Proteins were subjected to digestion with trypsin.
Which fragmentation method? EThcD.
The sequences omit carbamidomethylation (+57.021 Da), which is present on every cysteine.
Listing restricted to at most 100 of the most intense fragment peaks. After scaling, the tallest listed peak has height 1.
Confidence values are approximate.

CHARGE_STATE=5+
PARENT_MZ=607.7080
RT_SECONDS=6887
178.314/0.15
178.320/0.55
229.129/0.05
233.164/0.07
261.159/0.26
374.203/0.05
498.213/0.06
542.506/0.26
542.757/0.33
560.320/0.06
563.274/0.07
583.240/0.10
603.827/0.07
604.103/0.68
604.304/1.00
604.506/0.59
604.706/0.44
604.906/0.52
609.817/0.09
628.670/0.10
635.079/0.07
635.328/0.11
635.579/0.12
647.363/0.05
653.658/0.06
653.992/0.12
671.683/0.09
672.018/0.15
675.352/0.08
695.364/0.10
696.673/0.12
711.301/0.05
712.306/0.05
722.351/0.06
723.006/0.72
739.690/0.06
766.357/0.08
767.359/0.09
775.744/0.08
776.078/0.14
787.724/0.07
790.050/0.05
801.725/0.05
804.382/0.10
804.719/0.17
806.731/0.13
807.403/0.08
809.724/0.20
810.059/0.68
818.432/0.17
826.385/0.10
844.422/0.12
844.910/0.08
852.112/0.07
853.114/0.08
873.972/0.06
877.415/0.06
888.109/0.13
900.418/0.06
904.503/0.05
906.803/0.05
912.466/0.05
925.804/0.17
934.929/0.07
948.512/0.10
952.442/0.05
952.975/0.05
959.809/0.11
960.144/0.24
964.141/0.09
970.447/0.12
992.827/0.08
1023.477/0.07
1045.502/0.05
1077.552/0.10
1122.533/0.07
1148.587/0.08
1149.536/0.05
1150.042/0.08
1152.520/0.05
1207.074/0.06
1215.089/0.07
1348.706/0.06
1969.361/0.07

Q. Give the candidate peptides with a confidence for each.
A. AGDLFIGKEEASLREIHEALQQTYCR
Probability: 0.99

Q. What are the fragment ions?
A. c4 374.203, y3 498.213, z13³⁺ 563.274, z4 583.240, precursor-H2O⁵⁺ 604.103, precursor-NH3⁵⁺ 604.304, precursor-NH3⁵⁺ 13C 604.506, precursor-NH3⁵⁺ 13C2 604.706, precursor-NH3⁵⁺ 13C3 604.906, c17³⁺ 628.670, z16³⁺ 653.658, z16³⁺ 13C 653.992, c18³⁺ 671.683, c18³⁺ 13C 672.018, c19³⁺ 695.364, z17³⁺ 696.673, z5 711.301, z5+H 712.306, z18³⁺ 739.690, z12²⁺ 766.357, c21³⁺ 775.744, c21³⁺ 13C 776.078, y19³⁺ 787.724, y20³⁺ 806.731, c22³⁺ 818.432, c23³⁺ 852.112, c16²⁺ 873.972, z22³⁺ 888.109, z23³⁺ 925.804, c9 948.512, z7 952.442, c25³⁺ 959.809, c25³⁺ 13C 960.144, z24³⁺ 964.141, z8 1023.477, c10 1077.552, c11 1148.587, z9 1152.520, c13 1348.706

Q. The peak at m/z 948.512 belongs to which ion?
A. m/z 948.512 is due to c9, that is, the first 9 residues (AGDLFIGKE), charge 1+.